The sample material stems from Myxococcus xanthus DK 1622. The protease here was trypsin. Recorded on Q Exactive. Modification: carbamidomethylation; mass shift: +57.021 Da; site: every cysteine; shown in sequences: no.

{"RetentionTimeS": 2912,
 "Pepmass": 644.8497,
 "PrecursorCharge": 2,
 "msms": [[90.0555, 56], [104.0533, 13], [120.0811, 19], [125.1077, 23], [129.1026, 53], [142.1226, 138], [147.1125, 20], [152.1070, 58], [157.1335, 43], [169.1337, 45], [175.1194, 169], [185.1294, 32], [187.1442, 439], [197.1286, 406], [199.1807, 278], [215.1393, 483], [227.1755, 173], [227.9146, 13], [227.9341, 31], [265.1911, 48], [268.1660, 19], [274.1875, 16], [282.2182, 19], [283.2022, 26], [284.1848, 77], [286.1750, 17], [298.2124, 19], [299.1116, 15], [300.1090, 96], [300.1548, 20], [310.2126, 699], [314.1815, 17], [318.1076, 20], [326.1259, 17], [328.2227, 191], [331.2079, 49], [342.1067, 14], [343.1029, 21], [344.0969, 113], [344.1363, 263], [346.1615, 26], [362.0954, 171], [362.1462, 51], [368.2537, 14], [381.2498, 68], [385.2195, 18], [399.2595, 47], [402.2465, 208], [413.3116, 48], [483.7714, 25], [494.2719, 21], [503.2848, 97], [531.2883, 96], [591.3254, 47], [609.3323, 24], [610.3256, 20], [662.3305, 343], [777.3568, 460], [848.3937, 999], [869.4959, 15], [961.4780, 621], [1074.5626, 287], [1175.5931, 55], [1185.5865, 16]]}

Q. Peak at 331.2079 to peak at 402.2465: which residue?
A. The difference is 71.0386, which corresponds to alanine (A), residue mass 71.0371.

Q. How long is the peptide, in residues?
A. 12 amino acid residues.

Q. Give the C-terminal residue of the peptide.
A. Arginine [R].

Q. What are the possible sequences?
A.
1. LTLLADMEAGVR	99%

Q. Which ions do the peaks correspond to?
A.
* 175.1194 = y1
* 274.1875 = y2
* 331.2079 = y3
* 402.2465 = y4
* 531.2883 = y5
* 662.3305 = y6
* 777.3568 = y7
* 848.3937 = y8
* 961.4780 = y9
* 1074.5626 = y10
* 215.1393 = b2
* 328.2227 = b3
* 314.1815 = y3-NH3
* 385.2195 = y4-NH3
* 197.1286 = b2-H2O
* 310.2126 = b3-H2O
* 187.1442 = a2
* 157.1335 = internal-LA-CO
* 185.1294 = internal-LA
* 199.1807 = internal-LL-CO
* 227.1755 = internal-LL
* 298.2124 = internal-LLA
* 300.1548 = internal-LAD
* 399.2595 = internal-TLLA
* 104.0533 = imm(M)

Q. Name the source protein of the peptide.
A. Aminopeptidase (MXAN_1197, Q1DD17), residues 598 to 609.